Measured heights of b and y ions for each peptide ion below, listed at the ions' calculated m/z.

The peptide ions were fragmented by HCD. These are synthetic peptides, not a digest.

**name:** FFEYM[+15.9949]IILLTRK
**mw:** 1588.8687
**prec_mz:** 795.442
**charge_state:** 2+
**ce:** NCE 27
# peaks
147.113[699] y1+,
295.144[601] b2+,
404.262[524] y3+,
424.187[999] b3+,
583.852[679] y9++,
630.430[821] y5+,
856.598[604] y7+,
1166.697[777] y9+

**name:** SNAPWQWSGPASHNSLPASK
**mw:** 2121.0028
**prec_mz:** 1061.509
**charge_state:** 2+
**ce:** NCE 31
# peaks
147.113[39] y1+,
202.082[168] b2+,
234.145[199] y2+,
273.119[134] b3+,
305.182[61] y3+,
370.172[57] b4+,
402.235[999] y4+,
515.319[61] y5+,
556.251[80] b5+,
602.351[64] y6+,
684.310[101] b6+,
716.394[105] y7+,
719.857[17] y14++,
783.887[34] y15++,
853.453[94] y8+,
870.389[86] b7+,
876.926[20] y16++,
925.453[310] y17++,
940.485[87] y9+,
957.421[46] b8+,
960.971[87] y18++,
1014.443[21] b9+,
1108.575[141] y11+,
1165.596[288] y12+,
1252.628[411] y13+,
1406.624[29] b13+,
1438.707[255] y14+,
1520.667[39] b14+,
1566.766[47] y15+,
1607.699[40] b15+,
1720.783[64] b16+,
1752.845[31] y16+,
1849.898[19] y17+

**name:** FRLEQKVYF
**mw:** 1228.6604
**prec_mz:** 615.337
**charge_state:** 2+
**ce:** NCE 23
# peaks
166.086[60] y1+,
304.177[26] b2+,
329.150[614] y2+,
401.732[68] b6++,
428.218[31] y3+,
451.266[419] b7++,
532.798[999] b8++,
541.803[155] y8++,
546.303[102] b4+,
556.313[25] y4+,
674.362[127] b5+,
684.372[42] y5+,
802.457[265] b6+,
901.525[694] b7+

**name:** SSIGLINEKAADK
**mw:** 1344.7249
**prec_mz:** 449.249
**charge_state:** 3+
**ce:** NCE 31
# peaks
147.113[186] y1+,
175.071[302] b2+,
262.140[135] y2+,
331.179[11] y6++,
333.177[55] y3+,
345.177[16] b4+,
388.201[140] y7++,
404.214[198] y4+,
444.743[413] y8++,
501.285[201] y9++,
529.796[999] y10++,
532.309[164] y5+,
586.338[223] y11++,
629.854[18] y12++,
661.352[203] y6+,
775.394[801] y7+,
888.479[445] y8+,
1001.563[22] y9+,
1058.584[145] y10+

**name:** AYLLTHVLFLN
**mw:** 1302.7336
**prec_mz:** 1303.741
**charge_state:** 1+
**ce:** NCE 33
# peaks
235.108[257] b2+,
348.192[386] b3+,
461.276[115] b4+,
562.324[173] b5+,
699.382[661] b6+,
742.425[69] y6+,
798.451[999] b7+,
911.535[452] b8+,
1058.603[205] b9+,
1171.687[47] b10+

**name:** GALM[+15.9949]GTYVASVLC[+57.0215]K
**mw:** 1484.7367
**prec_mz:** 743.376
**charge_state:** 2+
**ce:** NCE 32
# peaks
129.066[173] b2+,
147.113[806] y1+,
242.150[999] b3+,
307.143[625] y2+,
389.185[259] b4+,
420.228[661] y3+,
519.296[239] y4+,
606.328[396] y5+,
622.804[80] y11++,
677.365[715] y6+,
679.346[130] y12++,
776.433[495] y7+,
939.497[570] y8+,
1040.544[233] y9+,
1097.566[712] y10+,
1244.601[212] y11+

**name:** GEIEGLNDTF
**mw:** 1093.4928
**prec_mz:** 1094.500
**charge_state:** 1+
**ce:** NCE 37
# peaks
166.086[121] y1+,
187.071[999] b2+,
267.134[201] y2+,
300.155[744] b3+,
382.161[55] y3+,
429.198[62] b4+,
486.219[106] b5+

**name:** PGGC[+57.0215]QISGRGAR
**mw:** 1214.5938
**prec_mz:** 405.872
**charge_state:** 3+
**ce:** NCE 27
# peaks
155.081[34] b2+,
175.119[44] y1+,
212.103[8] b3+,
302.170[21] y6++,
303.178[7] y3+,
358.712[23] y7++,
422.741[24] y8++,
502.756[23] y9++,
531.267[221] y10++,
559.778[999] y11++

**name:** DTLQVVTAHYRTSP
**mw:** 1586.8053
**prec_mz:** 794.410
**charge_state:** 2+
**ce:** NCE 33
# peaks
116.071[58] y1+,
203.103[27] y2+,
217.082[262] b2+,
330.166[205] b3+,
416.209[19] y7++,
458.225[488] b4+,
460.251[128] y4+,
466.733[58] y8++,
516.267[95] y9++,
557.293[292] b5+,
565.801[92] y10++,
623.315[240] y5+,
629.831[104] y11++,
642.838[36] b11++,
656.361[46] b6+,
686.373[110] y12++,
693.362[37] b12++,
736.878[119] b13++,
736.896[119] y13++,
757.409[23] b7+,
760.374[356] y6+,
828.446[19] b8+,
831.411[332] y7+,
932.458[893] y8+,
965.505[33] b9+,
1031.527[999] y9+,
1128.568[10] b10+,
1130.595[584] y10+,
1258.654[210] y11+,
1284.670[7] b11+,
1371.738[19] y12+

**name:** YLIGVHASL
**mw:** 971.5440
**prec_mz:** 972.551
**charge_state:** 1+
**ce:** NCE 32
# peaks
277.155[191] b2+,
427.230[999] y4+,
447.260[180] b4+,
546.329[107] b5+,
583.320[285] y6+,
683.388[538] b6+,
696.404[141] y7+,
754.425[619] b7+,
841.457[244] b8+

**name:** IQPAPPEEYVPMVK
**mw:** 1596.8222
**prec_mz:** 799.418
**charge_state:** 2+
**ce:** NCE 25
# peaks
147.113[14] y1+,
242.150[369] b2+,
410.240[79] b4+,
474.274[71] y4+,
546.276[10] y9++,
573.343[7] y5+,
594.802[999] y10++,
630.321[22] y11++,
678.847[582] y12++,
736.406[11] y6+,
742.876[18] y13++,
865.449[10] y7+,
994.491[6] y8+,
1091.544[52] y9+,
1124.562[9] b10+,
1188.597[366] y10+,
1259.634[25] y11+,
1356.687[508] y12+

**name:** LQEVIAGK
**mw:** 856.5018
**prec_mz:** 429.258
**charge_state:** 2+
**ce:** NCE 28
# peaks
147.113[39] y1+,
204.134[162] y2+,
242.150[394] b2+,
244.166[5] y5++,
275.171[322] y3+,
371.193[78] b3+,
372.716[62] y7++,
388.255[203] y4+,
470.261[53] b4+,
487.324[172] y5+,
616.366[999] y6+,
744.425[263] y7+

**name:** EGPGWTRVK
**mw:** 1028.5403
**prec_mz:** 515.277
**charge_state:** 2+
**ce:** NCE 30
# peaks
147.113[98] y1+,
187.071[37] b2+,
246.181[43] y2+,
345.208[37] y5++,
373.719[17] y6++,
402.282[71] y3+,
422.245[999] y7++,
450.756[408] y8++,
503.330[509] y4+,
527.225[17] b5+,
689.409[209] y5+,
746.431[292] y6+,
784.374[23] b7+,
843.484[90] y7+,
883.442[49] b8+,
900.505[19] y8+

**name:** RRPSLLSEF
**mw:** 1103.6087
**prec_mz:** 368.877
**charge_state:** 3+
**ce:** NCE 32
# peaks
166.086[999] y1+,
249.151[110] b4++,
305.693[250] b5++,
362.235[323] b6++,
405.751[494] b7++,
470.272[338] b8++,
610.378[120] b5+